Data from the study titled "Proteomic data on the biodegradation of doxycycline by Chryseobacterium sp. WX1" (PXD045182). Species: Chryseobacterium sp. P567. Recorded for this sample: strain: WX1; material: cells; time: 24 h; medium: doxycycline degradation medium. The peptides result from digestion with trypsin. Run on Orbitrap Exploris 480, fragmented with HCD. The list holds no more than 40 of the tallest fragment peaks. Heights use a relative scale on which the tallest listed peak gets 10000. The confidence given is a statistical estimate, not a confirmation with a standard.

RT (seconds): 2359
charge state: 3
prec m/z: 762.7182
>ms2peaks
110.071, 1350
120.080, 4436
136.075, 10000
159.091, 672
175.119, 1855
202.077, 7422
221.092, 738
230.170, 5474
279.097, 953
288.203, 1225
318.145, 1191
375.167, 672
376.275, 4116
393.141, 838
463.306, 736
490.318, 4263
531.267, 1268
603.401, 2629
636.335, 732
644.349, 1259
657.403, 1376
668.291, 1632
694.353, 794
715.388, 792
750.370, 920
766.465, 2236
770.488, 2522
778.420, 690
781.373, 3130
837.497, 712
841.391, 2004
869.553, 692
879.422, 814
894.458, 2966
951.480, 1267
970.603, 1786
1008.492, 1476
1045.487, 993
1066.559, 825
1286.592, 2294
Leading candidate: [TMT6plex]-DYC[Carbamidomethyl]LIGGYDYAYLNK[TMT6plex] [firm]
Modified residues: a TMT 6/10/11-plex tag on the N-terminus, carbamidomethylation on C3 and a TMT 6/10/11-plex tag on K15
Theoretical neutral mass: 2285.1444 Da
Mass error: -5.1 ppm
Matched intensity: 55%
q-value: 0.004
Neutral mass: 2285.133 Da
Fragment annotation: {"y(1)": 376.275, "y(2)": 490.318, "y(3)": 603.401, "y(4)": 766.465, "y(5)": 837.497, "b(3)": 668.291, "b(4)": 781.373, "b(5)": 894.458, "b(6)": 951.480, "b(7)": 1008.492, "b(9)": 1286.592, "internal GY": 221.092, "internal YD": 279.097, "internal GGYD": 393.141, "Y immonium": 136.075, "whole tag": 230.170}